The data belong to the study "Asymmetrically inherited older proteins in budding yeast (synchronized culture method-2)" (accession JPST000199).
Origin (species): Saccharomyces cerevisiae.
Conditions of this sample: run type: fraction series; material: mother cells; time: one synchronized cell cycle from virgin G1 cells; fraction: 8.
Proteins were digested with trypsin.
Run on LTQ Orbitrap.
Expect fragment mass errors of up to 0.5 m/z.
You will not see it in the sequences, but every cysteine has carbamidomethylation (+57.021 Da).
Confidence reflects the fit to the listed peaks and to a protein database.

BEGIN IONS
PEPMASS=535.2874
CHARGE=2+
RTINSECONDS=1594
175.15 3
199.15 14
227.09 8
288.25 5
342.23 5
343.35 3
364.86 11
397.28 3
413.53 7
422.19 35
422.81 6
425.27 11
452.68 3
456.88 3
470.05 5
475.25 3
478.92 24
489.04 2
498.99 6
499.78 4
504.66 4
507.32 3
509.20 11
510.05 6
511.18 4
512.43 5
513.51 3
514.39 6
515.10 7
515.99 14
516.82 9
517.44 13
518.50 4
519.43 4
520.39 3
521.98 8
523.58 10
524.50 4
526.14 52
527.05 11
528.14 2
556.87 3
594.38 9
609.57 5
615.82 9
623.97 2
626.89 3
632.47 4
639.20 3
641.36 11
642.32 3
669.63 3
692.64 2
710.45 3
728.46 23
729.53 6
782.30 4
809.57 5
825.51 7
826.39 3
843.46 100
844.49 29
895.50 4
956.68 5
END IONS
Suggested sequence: IIDSTDHIR - 0.99
Mods: none
Elemental formula: C45H76N14O16
Calculated monoisotopic mass: 1068.5564 Da
Share of listed intensity explained: 58%
Bond coverage: 7 of 8
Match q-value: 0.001
Protein match: Exosome complex protein LRP1 (LRP1, P38801)
Residues: 155-163
Taxon: Saccharomyces cerevisiae
Stretches of unproven order: T5-D6
Annotation:
175.15: y1 +R
288.25: y2 +I
425.27: y3 +H
641.36: y5 +TD
728.46: y6 +S
364.86: y6++
843.46: y7 +D
422.19: y7++
478.92: y8++ +I
342.23: b3 +IID
782.30: b7
895.50: b8 +I
710.45: y6-H2O
199.15: a2
526.14: p-H2O++
642.32: y5 isotope
729.53: y6 isotope
844.49: y7 isotope